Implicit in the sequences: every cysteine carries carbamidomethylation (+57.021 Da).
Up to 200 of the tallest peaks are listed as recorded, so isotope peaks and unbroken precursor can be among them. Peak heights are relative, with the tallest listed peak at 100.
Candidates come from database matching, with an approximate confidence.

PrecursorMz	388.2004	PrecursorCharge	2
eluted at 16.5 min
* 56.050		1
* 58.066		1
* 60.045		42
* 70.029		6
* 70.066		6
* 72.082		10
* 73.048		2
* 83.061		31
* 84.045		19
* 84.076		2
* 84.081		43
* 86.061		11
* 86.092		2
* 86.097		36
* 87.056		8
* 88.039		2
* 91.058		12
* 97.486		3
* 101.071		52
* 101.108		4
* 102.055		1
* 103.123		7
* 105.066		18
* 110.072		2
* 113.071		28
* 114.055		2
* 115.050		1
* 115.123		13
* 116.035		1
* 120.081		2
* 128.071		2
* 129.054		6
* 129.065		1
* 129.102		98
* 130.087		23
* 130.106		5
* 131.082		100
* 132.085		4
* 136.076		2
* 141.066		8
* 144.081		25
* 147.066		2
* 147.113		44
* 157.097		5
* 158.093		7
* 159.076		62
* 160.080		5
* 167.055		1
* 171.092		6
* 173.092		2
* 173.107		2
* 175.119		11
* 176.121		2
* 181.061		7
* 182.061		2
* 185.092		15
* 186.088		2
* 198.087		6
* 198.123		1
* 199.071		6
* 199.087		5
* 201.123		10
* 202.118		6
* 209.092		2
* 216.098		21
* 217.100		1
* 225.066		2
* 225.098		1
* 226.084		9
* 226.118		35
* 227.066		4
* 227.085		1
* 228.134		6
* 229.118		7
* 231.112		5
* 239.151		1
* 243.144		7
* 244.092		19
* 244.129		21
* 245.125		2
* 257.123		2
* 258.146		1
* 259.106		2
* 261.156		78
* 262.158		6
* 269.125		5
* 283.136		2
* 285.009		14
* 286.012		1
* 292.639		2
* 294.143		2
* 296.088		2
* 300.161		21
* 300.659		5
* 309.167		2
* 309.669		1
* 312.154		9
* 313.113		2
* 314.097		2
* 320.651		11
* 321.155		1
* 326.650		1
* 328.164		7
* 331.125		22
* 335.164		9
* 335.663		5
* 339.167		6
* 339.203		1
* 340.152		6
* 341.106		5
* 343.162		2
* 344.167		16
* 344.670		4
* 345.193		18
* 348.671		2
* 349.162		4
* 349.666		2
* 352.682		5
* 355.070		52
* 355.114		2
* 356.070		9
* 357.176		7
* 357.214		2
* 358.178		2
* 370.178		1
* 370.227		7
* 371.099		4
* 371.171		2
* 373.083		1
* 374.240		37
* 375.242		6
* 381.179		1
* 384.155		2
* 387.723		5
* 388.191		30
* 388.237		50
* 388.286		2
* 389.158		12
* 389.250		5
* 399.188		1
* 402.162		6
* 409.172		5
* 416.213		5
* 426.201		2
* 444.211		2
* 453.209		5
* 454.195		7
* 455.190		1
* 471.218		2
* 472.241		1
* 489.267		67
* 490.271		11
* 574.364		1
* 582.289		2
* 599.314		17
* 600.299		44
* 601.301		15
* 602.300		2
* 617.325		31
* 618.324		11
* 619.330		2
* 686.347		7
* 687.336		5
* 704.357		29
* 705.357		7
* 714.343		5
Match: ASQDINK - 99%
PTMs: none
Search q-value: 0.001
Precursor neutral mass: 774.386 Da
Order taken from the database: none
Interpreted peaks:
mz,ion
60.05,imm S
84.05,imm Q-NH3
84.08,imm K-NH3
86.10,imm L/I
87.06,imm N
88.04,imm D
101.07,imm Q
101.11,imm K
129.10,y1-H2O
130.09,y1-NH3
130.11,y1-H2O isotope
131.08,a2
132.09,a2 isotope
141.07,b2-H2O
147.11,y1
159.08,b2
160.08,b2 isotope
198.09,internal SQ-H2O
201.12,internal DI-CO
216.10,internal SQ
217.10,internal SQ isotope
228.13,internal IN
229.12,internal DI
243.14,y2-H2O
244.09,internal QD
244.13,y2-NH3
261.16,y2
262.16,y2 isotope
269.13,b3-H2O
300.16,y5-H2O++
309.17,y5++
309.67,y5++ isotope
313.11,internal SQD-H2O
331.13,internal SQD
343.16,internal DIN
344.17,y6-NH3++
344.67,y6-NH3++ isotope
352.68,y6++
357.18,internal QDI
357.21,y3-NH3
358.18,internal QDI isotope
374.24,y3
375.24,y3 isotope
384.16,b4-H2O
402.16,b4
444.21,internal SQDI
471.22,internal QDIN
472.24,y4-NH3
489.27,y4
490.27,y4 isotope
599.31,y5-H2O
600.30,y5-NH3
601.30,y5-NH3 isotope
602.30,y5-NH3 2nd isotope
617.33,y5
618.32,y5 isotope
619.33,y5 2nd isotope
686.35,y6-H2O
687.34,y6-NH3
704.36,y6
705.36,y6 isotope

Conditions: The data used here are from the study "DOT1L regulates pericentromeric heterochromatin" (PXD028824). Species sampled: Mus musculus. Sample details: material: embryonic stem cells. Digestion: trypsin. Acquired on Q Exactive Plus.